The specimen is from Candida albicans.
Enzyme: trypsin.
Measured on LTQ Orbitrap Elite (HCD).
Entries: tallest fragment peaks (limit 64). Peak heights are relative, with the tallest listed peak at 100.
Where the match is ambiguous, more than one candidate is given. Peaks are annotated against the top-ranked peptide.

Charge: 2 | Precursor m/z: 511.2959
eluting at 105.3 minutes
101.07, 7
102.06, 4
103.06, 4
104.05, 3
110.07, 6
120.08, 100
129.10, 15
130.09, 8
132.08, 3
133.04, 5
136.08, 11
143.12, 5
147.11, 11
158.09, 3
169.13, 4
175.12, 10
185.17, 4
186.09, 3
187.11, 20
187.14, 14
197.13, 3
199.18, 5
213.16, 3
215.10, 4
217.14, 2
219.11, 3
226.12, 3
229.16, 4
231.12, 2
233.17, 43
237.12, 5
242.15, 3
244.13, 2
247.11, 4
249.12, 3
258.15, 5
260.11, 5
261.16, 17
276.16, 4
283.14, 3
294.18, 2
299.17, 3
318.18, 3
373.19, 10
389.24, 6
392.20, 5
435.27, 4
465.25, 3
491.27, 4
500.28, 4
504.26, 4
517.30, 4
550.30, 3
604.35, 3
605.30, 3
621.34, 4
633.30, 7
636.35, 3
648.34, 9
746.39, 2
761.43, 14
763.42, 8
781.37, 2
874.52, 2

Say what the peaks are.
{"147.11": "y1", "276.16": "y2", "389.24": "y3", "517.30": "y4", "648.34": "y5", "761.43": "y6", "874.52": "y7", "261.16": "b2", "129.10": "y1-H2O", "130.09": "y1-NH3", "258.15": "y2-H2O", "500.28": "y4-NH3", "233.17": "a2", "242.15": "int(QL)", "260.11": "int(MQ)", "373.19": "int(LMQ)", "101.07": "imm. Q", "102.06": "imm. E", "104.05": "imm. M", "120.08": "imm. F"}

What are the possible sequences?
FLLMQLEK
Conf.: high

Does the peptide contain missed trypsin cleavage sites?
None were missed.

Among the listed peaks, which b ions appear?
b2.

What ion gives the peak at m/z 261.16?
What appears at m/z 261.16 is b2, namely the first 2 residues (FL), charge 1+.

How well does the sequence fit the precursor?
Theoretical m/z = 511.2912, thus error = +9.2 ppm.